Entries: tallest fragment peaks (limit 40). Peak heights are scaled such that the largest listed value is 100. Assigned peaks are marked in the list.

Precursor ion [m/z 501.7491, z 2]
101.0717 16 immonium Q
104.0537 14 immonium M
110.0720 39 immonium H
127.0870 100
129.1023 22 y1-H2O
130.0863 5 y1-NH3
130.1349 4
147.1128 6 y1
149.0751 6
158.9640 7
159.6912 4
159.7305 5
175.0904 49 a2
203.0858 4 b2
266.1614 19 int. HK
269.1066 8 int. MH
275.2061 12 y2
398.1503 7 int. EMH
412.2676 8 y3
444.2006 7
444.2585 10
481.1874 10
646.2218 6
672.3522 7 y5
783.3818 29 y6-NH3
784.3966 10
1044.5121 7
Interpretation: AMQEMHKK [0.99]
Modified residues: none; Calculated mass: 1001.4787 Da; Intensity explained: 58%; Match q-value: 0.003

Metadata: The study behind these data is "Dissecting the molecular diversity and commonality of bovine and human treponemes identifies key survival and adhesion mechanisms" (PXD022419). The sample: material: cell pellet. Protease used: trypsin. Run on Q Exactive.